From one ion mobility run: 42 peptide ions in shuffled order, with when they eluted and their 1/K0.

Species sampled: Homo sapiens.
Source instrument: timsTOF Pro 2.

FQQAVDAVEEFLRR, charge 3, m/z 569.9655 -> 1/K0 0.855, RT 50.8 min
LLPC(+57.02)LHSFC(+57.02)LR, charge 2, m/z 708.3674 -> 1/K0 1.029, RT 40.2 min
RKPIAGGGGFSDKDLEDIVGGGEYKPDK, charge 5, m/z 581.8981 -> 1/K0 0.910, RT 30.2 min
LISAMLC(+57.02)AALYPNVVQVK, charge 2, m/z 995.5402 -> 1/K0 1.198, RT 57.5 min
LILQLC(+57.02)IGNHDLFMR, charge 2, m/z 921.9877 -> 1/K0 1.202, RT 55.1 min
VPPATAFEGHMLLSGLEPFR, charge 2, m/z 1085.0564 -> 1/K0 1.316, RT 55.8 min
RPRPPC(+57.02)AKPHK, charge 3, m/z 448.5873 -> 1/K0 0.837, RT 2.7 min
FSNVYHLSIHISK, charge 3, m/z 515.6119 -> 1/K0 0.810, RT 28.1 min
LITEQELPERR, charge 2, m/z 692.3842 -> 1/K0 1.010, RT 15.7 min
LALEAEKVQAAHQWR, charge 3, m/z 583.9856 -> 1/K0 0.902, RT 20.1 min
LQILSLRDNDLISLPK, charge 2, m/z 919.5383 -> 1/K0 1.192, RT 52.7 min
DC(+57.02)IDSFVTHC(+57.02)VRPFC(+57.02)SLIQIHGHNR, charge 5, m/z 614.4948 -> 1/K0 0.903, RT 47.4 min
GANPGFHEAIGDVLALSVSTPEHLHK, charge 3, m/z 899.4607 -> 1/K0 1.151, RT 48.7 min
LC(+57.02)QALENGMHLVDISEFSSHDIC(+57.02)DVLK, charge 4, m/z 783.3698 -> 1/K0 1.047, RT 56.3 min
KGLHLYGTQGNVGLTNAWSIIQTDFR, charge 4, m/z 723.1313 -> 1/K0 0.963, RT 56.1 min
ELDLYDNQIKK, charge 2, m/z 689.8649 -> 1/K0 1.011, RT 19.9 min
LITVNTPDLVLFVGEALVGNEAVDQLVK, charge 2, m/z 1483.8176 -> 1/K0 1.480, RT 64.2 min
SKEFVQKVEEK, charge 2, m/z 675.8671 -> 1/K0 0.995, RT 8.3 min
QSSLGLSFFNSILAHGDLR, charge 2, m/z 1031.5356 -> 1/K0 1.282, RT 60.2 min
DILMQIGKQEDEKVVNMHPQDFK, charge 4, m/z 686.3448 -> 1/K0 0.941, RT 37.7 min
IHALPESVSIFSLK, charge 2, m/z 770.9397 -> 1/K0 1.097, RT 46.6 min
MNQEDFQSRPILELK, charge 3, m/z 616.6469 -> 1/K0 0.907, RT 32.6 min
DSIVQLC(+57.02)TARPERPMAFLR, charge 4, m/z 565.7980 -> 1/K0 0.898, RT 39.5 min
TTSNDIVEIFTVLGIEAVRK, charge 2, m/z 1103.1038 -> 1/K0 1.369, RT 62.4 min
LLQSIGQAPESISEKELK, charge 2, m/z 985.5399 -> 1/K0 1.246, RT 30.4 min
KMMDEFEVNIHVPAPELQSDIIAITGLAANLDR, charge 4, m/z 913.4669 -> 1/K0 1.182, RT 62.4 min
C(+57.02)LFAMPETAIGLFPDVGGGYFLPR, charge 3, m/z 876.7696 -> 1/K0 1.177, RT 63.3 min
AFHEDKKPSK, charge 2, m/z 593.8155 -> 1/K0 0.906, RT 2.6 min
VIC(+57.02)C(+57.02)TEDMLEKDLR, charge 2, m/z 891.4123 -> 1/K0 1.168, RT 29.1 min
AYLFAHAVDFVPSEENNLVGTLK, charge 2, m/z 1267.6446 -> 1/K0 1.379, RT 54.8 min
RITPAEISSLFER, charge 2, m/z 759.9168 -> 1/K0 1.050, RT 44.2 min
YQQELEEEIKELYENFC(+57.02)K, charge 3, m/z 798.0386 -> 1/K0 1.002, RT 58.6 min
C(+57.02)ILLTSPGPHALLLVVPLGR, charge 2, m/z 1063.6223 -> 1/K0 1.270, RT 59.9 min
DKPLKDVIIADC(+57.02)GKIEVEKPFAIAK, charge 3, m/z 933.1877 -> 1/K0 1.161, RT 39.0 min
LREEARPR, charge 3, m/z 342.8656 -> 1/K0 0.699, RT 5.6 min
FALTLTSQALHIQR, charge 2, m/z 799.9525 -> 1/K0 1.157, RT 42.1 min
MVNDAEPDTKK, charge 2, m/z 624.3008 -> 1/K0 0.940, RT 6.8 min
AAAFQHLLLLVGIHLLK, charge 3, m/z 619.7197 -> 1/K0 0.928, RT 61.4 min
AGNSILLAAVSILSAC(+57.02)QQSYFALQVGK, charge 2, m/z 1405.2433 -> 1/K0 1.532, RT 64.1 min
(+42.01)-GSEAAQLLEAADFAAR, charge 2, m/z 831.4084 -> 1/K0 1.147, RT 59.5 min
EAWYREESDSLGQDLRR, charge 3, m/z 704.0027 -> 1/K0 0.978, RT 26.3 min
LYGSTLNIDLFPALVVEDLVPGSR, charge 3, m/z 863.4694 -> 1/K0 1.128, RT 64.1 min